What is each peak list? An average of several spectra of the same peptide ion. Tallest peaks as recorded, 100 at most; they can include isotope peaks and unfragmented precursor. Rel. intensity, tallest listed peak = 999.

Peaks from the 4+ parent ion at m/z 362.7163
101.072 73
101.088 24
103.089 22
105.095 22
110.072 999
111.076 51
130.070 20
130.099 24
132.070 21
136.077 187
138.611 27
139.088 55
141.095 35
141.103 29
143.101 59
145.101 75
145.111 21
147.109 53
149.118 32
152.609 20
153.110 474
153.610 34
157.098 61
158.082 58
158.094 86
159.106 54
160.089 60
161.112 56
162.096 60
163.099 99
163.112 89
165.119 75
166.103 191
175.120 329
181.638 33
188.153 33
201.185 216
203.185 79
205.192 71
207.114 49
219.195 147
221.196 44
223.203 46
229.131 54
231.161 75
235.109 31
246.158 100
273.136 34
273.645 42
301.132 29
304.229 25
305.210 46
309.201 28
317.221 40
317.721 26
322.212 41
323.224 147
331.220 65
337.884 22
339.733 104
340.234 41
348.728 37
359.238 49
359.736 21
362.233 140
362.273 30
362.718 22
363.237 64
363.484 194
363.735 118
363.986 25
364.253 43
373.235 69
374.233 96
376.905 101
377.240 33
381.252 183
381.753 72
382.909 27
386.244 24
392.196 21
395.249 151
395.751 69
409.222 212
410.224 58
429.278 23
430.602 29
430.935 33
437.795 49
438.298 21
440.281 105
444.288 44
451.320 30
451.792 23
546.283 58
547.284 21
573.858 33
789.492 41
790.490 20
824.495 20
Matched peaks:
immonium Q	101.072
immonium H	110.072
immonium H iso1	111.076
immonium Y	136.077
y1-17	158.094
y1	175.120
y2-17	229.131
b1(2+)	231.161
y2	246.158
y4(2+)	273.645
whole tag	305.210
b3-18(2+)	322.212
b3(2+)	331.220
precursor(4+)	362.718
b4-18(2+)	386.244
y3-17	392.196
b4(2+)	395.249
b4(2+) iso1	395.751
y3	409.222
y3 iso1	410.224
b5(2+)	451.792
y4	546.283
y4 iso1	547.284
b4	789.492
b4 iso1	790.490
Likeliest peptide: [+304.2054]-RVTQLHYAR - 0.99
Modifications: an iTRAQ 8-plex tag on the N-terminus
Elemental formula: C57[13C]7H106N21[15N]O16
Calculated mass: 1446.8362 Da
Intensity explained: 37%
Order not shown by the fragments: V2-T3

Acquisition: The sample analysed here came from Escherichia coli. Dissociation method: HCD.